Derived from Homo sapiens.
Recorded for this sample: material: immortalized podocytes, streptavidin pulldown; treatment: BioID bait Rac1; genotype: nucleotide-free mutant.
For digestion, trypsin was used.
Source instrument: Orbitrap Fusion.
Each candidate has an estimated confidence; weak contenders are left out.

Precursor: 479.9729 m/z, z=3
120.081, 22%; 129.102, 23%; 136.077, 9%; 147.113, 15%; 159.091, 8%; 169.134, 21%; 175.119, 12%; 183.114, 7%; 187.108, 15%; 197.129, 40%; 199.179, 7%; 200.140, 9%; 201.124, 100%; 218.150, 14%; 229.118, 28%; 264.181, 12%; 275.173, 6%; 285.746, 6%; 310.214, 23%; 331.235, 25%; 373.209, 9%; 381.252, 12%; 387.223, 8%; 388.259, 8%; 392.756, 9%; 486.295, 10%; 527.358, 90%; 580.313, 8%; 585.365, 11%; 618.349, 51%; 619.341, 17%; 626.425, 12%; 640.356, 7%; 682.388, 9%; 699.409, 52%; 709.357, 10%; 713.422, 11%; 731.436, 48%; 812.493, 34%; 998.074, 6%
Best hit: LSK[+58.0055]VVNIVPVIAK
Reliability: leaning
Marked peaks: 147.11 y1 +K, 218.15 y2 +A, 331.24 y3 +I, 527.36 y5 +PV, 264.18 y5^2, 626.43 y6 +V, 201.12 b2 +LS, 387.22 b3 +K[+58.0055], 486.30 b4 +V, 585.37 b5 +V, 699.41 b6 +N, 812.49 b7 +I, 129.10 y1-H2O, 200.14 y2-H2O, 183.11 b2-H2O, 682.39 b6-NH3, 169.13 internal VP-CO, 197.13 internal VP, 310.21 internal IVP, 373.21 internal SK[+58.0055]V, 381.25 internal PVIA